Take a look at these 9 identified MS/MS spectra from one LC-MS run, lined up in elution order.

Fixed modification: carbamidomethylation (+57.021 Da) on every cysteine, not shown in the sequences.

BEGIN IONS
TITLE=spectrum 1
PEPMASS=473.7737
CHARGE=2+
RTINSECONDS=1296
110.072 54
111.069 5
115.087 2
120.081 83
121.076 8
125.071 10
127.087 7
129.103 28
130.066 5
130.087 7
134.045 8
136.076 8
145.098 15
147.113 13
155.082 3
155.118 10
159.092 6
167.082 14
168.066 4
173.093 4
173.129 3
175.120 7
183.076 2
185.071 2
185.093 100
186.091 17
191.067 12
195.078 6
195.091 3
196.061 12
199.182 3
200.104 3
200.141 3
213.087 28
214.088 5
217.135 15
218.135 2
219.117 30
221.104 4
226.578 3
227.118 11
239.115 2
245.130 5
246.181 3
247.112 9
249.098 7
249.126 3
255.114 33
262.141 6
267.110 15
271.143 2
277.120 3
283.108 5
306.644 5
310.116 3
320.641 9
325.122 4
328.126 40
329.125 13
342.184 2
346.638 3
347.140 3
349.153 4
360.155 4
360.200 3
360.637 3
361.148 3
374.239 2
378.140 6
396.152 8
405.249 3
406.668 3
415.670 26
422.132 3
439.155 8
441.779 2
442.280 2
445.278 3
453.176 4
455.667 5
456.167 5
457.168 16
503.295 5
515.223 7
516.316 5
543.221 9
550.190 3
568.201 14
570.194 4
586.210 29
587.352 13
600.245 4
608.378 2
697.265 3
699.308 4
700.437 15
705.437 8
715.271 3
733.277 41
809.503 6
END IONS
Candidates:
  M(ox)VIAAAGAVK 90%
Bonds covered: 7 of 9
Assignments:
129.103 y1-18
130.087 y1-17
147.113 y1
219.117 a2
246.181 y2
247.112 b2
342.184 b3-18
360.200 b3
374.239 y4
441.779 precursor-64^2
442.280 precursor-64^2 isotope
445.278 y5
516.316 y6
587.352 y7
700.437 y8
Further peaks fit a co-eluting peptide: DPFEEHGD (2+), giving y1 134.045, y2 191.067, b2 213.087, y3 328.126, b3 360.155, y4 457.168, y5 586.210, y6 733.277

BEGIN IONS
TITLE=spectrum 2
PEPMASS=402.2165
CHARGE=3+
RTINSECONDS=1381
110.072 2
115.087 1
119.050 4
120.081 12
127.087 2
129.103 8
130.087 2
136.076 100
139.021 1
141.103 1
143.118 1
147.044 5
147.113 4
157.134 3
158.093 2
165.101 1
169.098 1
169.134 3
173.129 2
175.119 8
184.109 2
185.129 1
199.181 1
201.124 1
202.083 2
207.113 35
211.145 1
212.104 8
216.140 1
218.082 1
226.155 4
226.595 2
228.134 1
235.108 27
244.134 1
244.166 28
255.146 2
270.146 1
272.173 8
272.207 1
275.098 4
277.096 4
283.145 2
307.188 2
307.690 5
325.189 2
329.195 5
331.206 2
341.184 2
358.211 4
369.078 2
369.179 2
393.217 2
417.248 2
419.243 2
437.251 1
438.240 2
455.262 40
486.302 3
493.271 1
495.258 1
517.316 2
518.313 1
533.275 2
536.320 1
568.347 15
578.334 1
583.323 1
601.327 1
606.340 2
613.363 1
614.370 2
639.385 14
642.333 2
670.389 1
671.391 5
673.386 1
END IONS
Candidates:
  KQEFADTLPR 90%
Bonds covered: 5 of 9
Assignments:
120.081 b2-18^2
158.093 y1-17
175.119 y1
255.146 y2-17
272.173 y2
358.211 a3
369.179 b3-17
486.302 y4
533.275 b4
583.323 y5-18
601.327 y5

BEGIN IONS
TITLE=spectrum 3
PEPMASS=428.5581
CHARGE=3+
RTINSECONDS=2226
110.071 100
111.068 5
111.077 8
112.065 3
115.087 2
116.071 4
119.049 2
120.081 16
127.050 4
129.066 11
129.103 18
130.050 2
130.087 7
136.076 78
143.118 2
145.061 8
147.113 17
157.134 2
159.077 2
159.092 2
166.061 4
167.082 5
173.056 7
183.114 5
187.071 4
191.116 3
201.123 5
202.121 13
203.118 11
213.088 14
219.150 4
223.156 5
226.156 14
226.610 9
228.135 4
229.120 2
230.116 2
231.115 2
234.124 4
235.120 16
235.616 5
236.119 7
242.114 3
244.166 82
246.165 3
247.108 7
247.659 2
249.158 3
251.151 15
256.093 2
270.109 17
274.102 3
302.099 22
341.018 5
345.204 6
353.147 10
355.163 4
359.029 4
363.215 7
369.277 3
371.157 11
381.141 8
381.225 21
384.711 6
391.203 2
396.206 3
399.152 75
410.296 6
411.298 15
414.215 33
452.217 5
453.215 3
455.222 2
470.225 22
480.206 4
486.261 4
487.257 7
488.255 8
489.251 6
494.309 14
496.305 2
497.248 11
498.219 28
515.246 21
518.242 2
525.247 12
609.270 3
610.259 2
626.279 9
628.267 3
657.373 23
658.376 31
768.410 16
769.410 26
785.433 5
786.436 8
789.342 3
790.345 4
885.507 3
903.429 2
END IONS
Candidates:
  DKICICIHPK 90%
Bonds covered: 4 of 9
Assignments:
110.071 H immonium
111.077 H immonium isotope
129.103 y1-18
130.087 y1-17
147.113 y1
191.116 y3^2
226.156 y2-18
244.166 y2
247.659 y4^2
363.215 y3-18
381.225 y3
494.309 y4

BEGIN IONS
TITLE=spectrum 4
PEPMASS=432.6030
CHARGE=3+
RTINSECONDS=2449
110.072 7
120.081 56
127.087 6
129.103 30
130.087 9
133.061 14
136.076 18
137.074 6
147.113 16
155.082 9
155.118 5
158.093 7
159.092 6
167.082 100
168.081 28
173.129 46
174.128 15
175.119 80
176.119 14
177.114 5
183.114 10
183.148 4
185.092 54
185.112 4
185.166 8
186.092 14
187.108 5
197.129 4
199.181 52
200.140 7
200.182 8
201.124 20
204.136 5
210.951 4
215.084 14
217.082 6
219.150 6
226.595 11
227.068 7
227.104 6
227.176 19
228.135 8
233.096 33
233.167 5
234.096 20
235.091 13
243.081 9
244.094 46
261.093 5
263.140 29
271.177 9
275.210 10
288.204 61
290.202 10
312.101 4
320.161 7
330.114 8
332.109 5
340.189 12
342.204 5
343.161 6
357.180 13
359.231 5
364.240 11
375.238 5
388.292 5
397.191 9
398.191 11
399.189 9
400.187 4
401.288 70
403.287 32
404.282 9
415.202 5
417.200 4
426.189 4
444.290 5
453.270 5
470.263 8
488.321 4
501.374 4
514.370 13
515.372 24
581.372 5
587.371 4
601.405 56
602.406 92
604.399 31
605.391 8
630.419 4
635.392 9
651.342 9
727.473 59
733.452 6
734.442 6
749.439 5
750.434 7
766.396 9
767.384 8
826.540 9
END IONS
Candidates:
  LLDQVPELIKK 90%
Bonds covered: 9 of 10
Assignments:
129.103 y1-18
130.087 y1-17
147.113 y1
199.181 a2
200.182 a2 isotope
227.176 b2
275.210 y2
342.204 b3
364.240 y6^2
388.292 y3
470.263 b4
501.374 y4
630.419 y5
727.473 y6
826.540 y7

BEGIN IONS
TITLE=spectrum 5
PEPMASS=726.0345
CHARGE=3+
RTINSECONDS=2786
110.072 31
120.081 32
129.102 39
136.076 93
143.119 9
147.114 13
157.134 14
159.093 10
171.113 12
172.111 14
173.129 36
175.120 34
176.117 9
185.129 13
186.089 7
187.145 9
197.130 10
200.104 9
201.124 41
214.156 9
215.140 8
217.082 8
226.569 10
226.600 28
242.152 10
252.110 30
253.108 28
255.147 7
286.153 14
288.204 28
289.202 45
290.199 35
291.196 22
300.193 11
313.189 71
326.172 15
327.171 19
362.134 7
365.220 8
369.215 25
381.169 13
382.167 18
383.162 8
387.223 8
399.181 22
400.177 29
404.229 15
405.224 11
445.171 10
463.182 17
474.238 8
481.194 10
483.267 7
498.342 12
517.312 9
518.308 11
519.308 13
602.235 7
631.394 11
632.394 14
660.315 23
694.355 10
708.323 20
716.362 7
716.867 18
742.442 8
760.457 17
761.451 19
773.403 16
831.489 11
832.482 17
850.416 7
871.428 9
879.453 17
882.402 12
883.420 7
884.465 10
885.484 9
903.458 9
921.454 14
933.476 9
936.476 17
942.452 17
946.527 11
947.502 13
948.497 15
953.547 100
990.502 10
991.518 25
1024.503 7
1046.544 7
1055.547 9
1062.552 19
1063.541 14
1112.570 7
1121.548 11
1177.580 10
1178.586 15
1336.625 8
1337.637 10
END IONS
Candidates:
  KSYTEVYALGQYISMSAHK 90%
Bonds covered: 9 of 18
Assignments:
110.072 H immonium
129.102 y1-18
136.076 Y immonium
147.114 y1
660.315 y6
773.403 y7
871.428 b7
936.476 y8
942.452 b8
1024.503 y18^2
1055.547 b9
1112.570 b10
1121.548 y10

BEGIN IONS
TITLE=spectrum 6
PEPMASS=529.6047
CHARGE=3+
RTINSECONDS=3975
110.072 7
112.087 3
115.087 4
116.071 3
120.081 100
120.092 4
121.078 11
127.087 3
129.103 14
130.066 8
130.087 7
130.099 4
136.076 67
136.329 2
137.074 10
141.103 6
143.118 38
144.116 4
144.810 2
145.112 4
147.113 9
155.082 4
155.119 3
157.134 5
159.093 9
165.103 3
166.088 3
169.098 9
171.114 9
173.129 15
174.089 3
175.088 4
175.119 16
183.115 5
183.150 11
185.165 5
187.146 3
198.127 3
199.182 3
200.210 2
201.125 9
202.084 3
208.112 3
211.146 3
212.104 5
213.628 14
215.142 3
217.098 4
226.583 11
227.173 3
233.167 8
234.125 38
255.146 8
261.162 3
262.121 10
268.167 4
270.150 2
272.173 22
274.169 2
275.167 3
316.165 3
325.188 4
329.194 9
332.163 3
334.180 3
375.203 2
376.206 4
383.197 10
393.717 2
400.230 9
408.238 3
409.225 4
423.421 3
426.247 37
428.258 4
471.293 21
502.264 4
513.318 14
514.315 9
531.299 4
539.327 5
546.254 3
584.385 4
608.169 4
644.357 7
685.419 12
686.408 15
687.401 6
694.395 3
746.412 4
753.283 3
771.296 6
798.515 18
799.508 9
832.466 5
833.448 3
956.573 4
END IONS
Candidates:
  NSGWEDVIFIPPGR 85%
Bonds covered: 6 of 13
Assignments:
112.087 R-17 immonium
120.081 F immonium
159.093 W immonium
165.103 y3^2
174.089 a2
175.119 y1
202.084 b2
213.628 y4^2
329.194 y3
408.238 y4-18
409.225 y4-17
426.247 y4
539.327 y5
686.408 y6
771.296 b7-17

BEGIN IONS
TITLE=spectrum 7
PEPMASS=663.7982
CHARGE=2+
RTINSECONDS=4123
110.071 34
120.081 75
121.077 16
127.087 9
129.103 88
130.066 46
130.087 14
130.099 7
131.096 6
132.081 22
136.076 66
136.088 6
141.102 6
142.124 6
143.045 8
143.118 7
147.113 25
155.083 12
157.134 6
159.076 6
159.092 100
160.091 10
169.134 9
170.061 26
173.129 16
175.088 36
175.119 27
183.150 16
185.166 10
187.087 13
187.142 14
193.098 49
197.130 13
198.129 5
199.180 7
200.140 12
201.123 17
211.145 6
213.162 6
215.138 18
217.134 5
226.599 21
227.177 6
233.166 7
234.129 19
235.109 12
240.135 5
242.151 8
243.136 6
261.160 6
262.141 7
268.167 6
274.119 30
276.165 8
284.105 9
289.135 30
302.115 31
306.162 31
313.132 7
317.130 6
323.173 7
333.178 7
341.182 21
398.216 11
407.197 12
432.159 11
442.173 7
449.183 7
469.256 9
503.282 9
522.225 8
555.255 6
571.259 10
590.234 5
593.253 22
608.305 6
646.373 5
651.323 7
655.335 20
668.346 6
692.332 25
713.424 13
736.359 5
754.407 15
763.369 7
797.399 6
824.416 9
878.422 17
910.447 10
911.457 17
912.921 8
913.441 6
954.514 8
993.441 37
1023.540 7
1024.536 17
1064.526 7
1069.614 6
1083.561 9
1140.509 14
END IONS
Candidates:
  WFDWVADMEK 99%
Bonds covered: 7 of 9
Assignments:
120.081 F immonium
129.103 y1-18
130.087 y1-17
147.113 y1
159.092 W immonium
306.162 a2
407.197 y3
449.183 b3
522.225 y4
692.332 y6
993.441 y8
1140.509 y9

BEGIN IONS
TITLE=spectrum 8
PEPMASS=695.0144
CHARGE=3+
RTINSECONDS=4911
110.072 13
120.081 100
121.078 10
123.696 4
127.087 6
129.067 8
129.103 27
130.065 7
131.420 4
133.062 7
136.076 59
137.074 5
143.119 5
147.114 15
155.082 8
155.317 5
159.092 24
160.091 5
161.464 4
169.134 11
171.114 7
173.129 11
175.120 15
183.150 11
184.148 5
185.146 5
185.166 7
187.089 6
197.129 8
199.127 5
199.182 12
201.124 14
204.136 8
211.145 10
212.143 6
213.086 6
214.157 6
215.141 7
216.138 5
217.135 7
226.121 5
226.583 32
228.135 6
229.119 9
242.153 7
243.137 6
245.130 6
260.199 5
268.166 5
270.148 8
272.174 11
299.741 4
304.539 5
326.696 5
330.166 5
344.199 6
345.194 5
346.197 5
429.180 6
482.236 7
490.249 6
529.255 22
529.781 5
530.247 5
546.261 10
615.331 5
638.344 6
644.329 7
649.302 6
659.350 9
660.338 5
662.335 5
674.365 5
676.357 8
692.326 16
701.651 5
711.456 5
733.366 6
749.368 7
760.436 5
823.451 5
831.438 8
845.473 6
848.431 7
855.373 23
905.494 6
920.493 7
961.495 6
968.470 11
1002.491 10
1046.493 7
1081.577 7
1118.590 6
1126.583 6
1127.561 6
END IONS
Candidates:
  EM(ox)VAVLDLDILYYPCPR 99%
Bonds covered: 9 of 16
Assignments:
136.076 Y immonium
175.120 y1
213.086 b2-64
272.174 y2
429.180 b4-18
529.255 y4
546.261 b5
659.350 b6
692.326 y5
855.373 y6
968.470 y7
1002.491 b9
1081.577 y8

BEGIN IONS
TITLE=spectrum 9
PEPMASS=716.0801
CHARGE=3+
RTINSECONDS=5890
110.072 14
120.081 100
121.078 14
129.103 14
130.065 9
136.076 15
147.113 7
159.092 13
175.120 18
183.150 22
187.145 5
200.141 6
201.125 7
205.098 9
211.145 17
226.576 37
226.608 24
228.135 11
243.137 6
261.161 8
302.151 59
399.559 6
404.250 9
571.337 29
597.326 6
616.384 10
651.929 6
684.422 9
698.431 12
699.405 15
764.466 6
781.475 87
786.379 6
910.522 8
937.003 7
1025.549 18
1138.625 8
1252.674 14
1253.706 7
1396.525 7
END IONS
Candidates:
  KFGGLIFFDLNLPLPLWR 99%
Bonds covered: 9 of 17
Assignments:
120.081 F immonium
159.092 W immonium
175.120 y1
183.150 internal LP-28
200.141 internal LN-28
205.098 internal FG
211.145 internal LP
228.135 internal LN
261.161 internal IF
571.337 y4
616.384 b6
684.422 y5
781.475 y6
910.522 b8
1025.549 b9
1138.625 b10
1252.674 b11

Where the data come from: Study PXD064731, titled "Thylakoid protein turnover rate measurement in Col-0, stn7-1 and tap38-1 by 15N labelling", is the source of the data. The specimen is from Arabidopsis thaliana. Sample details: strain: Col-0; genotype: wild type; treatment: 15N metabolic labelling. Digestion protease: trypsin. Instrument: Orbitrap Exploris 240; fragmentation: HCD.